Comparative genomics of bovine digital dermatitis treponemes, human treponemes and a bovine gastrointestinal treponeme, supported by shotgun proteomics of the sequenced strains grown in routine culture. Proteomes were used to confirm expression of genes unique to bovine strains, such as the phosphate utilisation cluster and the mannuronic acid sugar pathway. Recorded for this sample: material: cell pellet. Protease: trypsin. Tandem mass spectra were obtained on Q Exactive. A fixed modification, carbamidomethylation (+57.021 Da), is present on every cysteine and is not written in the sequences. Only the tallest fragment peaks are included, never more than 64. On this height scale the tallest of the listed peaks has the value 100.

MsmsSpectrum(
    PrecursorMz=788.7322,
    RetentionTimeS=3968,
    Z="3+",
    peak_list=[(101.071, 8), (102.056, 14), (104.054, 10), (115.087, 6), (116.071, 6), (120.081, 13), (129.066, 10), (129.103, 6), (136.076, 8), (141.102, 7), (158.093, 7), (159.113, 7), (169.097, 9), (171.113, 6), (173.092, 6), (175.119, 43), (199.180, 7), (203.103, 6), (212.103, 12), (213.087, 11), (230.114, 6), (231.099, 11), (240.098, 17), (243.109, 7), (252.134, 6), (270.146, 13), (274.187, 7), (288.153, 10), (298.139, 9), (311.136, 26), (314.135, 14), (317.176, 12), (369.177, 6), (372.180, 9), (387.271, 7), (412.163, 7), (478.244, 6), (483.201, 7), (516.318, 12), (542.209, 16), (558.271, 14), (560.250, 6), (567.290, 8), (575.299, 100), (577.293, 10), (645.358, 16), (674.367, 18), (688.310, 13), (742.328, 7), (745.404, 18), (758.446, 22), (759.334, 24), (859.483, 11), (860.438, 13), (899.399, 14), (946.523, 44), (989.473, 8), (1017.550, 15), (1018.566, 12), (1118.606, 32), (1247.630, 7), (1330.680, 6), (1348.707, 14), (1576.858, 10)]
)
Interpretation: QQAMTQAASVTETASTIEEIVR, 99%
Modifications: none | Error: +4.6 ppm | Bond coverage: 15 of 21 | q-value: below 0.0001 | Source protein: Methyl-accepting chemotaxis protein (HMPREF9195_00325, A0AA87NN47) | Location: 440-461
Annotation:
- a1, 101.071
- Imm-E, 102.056
- Imm-M, 104.054
- y1-NH3, 158.093
- int TA, 173.092
- y1, 175.119
- int TE-CO, 203.103
- int TQ-H2O, 212.103
- int TE-H2O, 213.087
- int TQ, 230.114
- int TE, 231.099
- b2-NH3, 240.098
- int SVT-H2O, 270.146
- y2, 274.187
- int SVT, 288.153
- b3-NH3, 311.136
- int IEE, 372.180
- y3, 387.271
- y4, 516.318
- b5, 560.250
- y5, 645.358
- b6, 688.310
- b7-NH3, 742.328
- y6, 758.446
- b7, 759.334
- y7, 859.483
- b9-H2O, 899.399
- y8, 946.523
- y9, 1017.550
- y10, 1118.606
- y11, 1247.630
- y12-H2O, 1330.680
- y12, 1348.707
Probable second peptide in the scan: ANGWAFISDDPAEEDAVPTAMR, charge 3, m/z 788.36; its peaks: b3 243.109, y4 478.244, y5 575.299, y6 674.367, y7 745.404, y9 989.473